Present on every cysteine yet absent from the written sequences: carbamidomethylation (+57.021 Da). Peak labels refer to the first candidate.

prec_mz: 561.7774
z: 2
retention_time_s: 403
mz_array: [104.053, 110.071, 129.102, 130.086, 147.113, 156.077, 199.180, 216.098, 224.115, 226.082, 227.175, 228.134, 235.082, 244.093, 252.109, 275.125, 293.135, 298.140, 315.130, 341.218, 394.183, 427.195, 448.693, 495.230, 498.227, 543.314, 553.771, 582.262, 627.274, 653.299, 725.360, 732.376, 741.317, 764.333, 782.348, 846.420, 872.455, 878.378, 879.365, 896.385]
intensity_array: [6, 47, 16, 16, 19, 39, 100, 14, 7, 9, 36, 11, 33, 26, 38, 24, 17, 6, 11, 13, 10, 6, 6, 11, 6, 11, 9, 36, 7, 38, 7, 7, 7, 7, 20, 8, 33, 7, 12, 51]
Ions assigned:
156.077 y1 +H
293.135 y2 +H
394.183 y3 +T
495.230 y4 +T
582.262 y5 +S
653.299 y6 +A
782.348 y7 +E
896.385 y8 +N
448.693 y8(2+)
227.175 b2 +LL
341.218 b3 +N
275.125 y2-H2O
764.333 y7-H2O
878.378 y8-H2O
879.365 y8-NH3
199.180 a2
216.098 int. NE-CO
226.082 int. NE-H2O
228.134 int. LN
244.093 int. NE
315.130 int. NEA
427.195 int. STTH
110.071 immonium H
Peptide matches:
  LLNEASTTHH (90%)
Calculated mass: 1121.5465 Da
Error: -5.6 ppm
Matched intensity: 70%
Cleavages seen: 8 of 9
Measured neutral mass: 1121.540 Da
Residues the ladder does not order: none

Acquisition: Species sampled: Homo sapiens. Sample conditions: method: Q Exactive, LC-MS/MS. Fragmentation was carried out by HCD.